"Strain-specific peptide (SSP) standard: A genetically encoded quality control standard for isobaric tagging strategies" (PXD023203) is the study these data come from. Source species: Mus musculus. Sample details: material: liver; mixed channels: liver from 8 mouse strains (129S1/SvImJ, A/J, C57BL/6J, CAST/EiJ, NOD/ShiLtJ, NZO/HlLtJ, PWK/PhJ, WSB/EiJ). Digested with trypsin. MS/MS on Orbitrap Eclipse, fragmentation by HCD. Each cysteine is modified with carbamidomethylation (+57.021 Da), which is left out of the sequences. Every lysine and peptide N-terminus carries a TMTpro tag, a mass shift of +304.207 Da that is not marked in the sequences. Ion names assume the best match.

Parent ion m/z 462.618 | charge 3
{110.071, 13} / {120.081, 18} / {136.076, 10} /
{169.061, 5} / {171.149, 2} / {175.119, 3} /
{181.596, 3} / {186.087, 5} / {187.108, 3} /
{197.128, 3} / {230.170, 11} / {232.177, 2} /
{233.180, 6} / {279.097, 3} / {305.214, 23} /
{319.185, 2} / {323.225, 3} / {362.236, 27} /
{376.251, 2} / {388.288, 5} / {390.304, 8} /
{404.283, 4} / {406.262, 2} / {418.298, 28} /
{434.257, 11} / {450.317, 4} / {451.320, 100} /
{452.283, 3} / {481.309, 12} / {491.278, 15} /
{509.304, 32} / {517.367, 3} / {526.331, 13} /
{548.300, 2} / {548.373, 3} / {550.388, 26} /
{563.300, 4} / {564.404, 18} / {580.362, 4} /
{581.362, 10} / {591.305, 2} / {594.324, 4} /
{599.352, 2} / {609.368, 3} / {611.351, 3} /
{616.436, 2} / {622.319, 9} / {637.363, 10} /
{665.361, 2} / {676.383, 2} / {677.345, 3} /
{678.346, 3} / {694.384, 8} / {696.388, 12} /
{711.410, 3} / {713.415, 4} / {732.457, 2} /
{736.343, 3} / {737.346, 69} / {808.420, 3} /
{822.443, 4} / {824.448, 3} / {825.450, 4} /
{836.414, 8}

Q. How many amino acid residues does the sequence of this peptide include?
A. 7 amino acid residues.

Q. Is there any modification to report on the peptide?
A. No reportable modification.

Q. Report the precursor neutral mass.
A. Mass (neutral) 1384.832 Da, computed as (m/z − 1.00728) × 3.

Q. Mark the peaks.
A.
451.320  y1 +K
564.404  y2 +L
362.236  b1 +G
509.304  b2 +F
637.363  b3 +Q
694.384  b4 +G
822.443  b5 +Q
732.457  y4-NH3
481.309  a2
609.368  a3
120.081  Imm-F
305.214  tag ion

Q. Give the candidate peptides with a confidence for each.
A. GFQGQLK
Est. probability: 99%

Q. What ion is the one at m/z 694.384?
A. The signal at m/z 694.384 corresponds to b4, namely the first 4 residues (GFQG), charge 1+.

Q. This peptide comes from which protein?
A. 5-oxoprolinase (Oplah, Q8K010), residues 255 to 261.

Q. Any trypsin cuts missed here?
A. Missed sites: 0.

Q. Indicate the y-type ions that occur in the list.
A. y1 and y2.